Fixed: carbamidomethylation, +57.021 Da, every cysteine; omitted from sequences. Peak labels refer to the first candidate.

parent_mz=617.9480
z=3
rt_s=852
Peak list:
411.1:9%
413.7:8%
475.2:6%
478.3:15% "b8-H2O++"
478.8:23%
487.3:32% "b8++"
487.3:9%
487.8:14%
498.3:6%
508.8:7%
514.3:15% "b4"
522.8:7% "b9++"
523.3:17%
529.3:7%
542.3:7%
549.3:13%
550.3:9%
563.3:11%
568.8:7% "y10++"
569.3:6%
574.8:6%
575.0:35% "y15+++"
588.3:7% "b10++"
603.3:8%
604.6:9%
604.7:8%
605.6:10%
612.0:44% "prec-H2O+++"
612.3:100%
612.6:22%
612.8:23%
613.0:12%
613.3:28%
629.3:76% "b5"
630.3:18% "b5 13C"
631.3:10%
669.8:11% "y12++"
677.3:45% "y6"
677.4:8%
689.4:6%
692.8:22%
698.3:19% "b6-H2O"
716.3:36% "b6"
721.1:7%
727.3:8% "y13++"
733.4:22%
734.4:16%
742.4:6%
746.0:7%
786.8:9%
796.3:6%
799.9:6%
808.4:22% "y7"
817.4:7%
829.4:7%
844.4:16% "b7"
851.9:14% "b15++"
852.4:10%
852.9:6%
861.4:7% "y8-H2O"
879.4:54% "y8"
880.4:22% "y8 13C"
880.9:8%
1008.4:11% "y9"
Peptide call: ERIDDSKEAMERANGM
How sure: almost certain, 99%
PTMs: none
Monoisotopic mass: 1850.8251 Da
Explained intensity: 49%
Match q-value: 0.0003
From protein: Transformer-2 protein homolog alpha (TRA2A, Q13595)
Residues: 168-183
Species: Homo sapiens
Measured neutral mass: 1850.822 Da
Termini: one end was not made by the enzyme
Order taken from the database: R2-I3, E11-G15

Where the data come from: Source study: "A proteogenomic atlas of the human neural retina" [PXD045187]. The biological material was derived from Homo sapiens. Sample conditions: material: neural retina; clinical group: healthy (no visual impairment). The peptides come from proteins digested with chymotrypsin. The peptides were measured on timsTOF Pro 2. Fragment m/z values are accurate only to about 0.5.